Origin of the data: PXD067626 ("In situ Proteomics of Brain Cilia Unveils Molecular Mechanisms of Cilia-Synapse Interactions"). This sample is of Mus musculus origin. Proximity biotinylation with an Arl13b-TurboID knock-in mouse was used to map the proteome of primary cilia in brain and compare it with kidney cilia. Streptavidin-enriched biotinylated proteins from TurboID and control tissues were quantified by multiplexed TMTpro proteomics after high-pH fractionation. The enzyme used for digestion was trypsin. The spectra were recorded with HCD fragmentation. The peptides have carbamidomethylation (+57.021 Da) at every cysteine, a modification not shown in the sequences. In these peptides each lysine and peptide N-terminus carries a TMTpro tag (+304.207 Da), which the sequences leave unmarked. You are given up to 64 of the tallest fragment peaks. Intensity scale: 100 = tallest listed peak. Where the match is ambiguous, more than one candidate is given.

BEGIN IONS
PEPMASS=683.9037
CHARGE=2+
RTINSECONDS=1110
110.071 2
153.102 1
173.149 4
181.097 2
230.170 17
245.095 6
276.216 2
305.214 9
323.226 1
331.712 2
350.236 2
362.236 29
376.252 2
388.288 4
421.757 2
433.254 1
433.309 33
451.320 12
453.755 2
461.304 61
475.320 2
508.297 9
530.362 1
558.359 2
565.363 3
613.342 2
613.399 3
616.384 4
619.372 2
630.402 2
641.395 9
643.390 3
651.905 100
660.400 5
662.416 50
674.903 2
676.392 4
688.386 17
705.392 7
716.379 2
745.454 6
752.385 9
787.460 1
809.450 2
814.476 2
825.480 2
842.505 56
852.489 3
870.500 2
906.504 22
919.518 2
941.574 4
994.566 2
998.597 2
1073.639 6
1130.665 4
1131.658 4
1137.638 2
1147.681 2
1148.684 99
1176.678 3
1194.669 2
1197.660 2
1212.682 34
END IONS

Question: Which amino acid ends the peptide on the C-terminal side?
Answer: K, that is, lysine.

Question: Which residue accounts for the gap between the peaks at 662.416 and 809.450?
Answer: Peak-to-peak difference 147.034; matches methionine (M) with oxidation, residue mass 147.035.

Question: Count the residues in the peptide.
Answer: 7 residues long.

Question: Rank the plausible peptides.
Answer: GVPM[+15.9949]PNK
Confidence: high, 99%

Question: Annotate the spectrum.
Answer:
451.320,y1
565.363,y2
662.416,y3
809.450,y4
906.504,y5
453.755,y5^2
362.236,b1
461.304,b2
558.359,b3
705.392,b4
745.454,y4-64
842.505,y5-64
421.757,y5-64^2
941.574,y6-64
641.395,b4-64
852.489,b6-64
433.309,a2
530.362,a3
651.905,precursor-64^2
674.903,precursor-18^2
305.214,tag ion

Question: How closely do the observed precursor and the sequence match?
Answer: Theoretical m/z 683.9041; mass error -0.5 ppm.

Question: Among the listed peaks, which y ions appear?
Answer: y1, y2, y3, y4 and y5.